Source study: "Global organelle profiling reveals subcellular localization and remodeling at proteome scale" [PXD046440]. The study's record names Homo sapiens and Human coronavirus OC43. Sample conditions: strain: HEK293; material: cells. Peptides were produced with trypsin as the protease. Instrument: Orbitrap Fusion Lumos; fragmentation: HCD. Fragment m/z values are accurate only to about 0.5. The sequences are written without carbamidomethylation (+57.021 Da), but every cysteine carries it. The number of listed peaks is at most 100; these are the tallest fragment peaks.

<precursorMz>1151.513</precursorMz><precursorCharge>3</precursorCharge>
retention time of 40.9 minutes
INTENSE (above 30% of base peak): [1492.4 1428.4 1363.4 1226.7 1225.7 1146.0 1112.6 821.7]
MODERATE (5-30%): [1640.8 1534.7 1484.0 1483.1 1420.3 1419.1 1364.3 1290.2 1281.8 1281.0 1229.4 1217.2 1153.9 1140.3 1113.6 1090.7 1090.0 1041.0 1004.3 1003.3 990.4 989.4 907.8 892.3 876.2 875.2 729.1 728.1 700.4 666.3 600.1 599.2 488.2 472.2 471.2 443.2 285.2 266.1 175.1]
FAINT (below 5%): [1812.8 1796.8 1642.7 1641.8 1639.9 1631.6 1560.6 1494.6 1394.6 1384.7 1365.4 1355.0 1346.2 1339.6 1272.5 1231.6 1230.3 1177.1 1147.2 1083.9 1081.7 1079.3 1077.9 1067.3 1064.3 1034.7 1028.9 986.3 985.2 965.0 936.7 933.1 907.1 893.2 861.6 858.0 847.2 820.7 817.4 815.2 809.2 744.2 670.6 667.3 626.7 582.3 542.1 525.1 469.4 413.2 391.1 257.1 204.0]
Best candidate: GEFHQEFQPEPSLLGDSTNSGEERDQFTDR, probability 0.99
Mods: none
Formula: C146H214N42O56
Monoisotopic mass: 3451.5189 Da
Intensity explained: 42%
Bond coverage: 13 of 29
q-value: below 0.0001
From protein: Leucine-rich repeat and calponin homology domain-containing protein 1 (LRCH1, Q9Y2L9)
Residues: 374-403
Peak labels: y1 at 175.1, y3 at 391.1, a4 at 443.2, b4 at 471.2, b4 isotope at 472.2, b5 at 599.2, b5 isotope at 600.1, y10^2 at 626.7, y5 at 666.3, y5 isotope at 667.3, b6 at 728.1, b6 isotope at 729.1, y14^2 at 821.7, b7 at 875.2, b7 isotope at 876.2, b8-17 at 986.3, b8 at 1003.3, b8 isotope at 1004.3, y20^2 at 1112.6, y21^2 at 1177.1, y22^2 at 1225.7, b10 at 1229.4, b10 isotope at 1230.3, y23-17^2 or y23-18^2 at 1281.0, y11 at 1339.6, y24^2 at 1363.4, y26-17^2 or y26-18^2 at 1483.1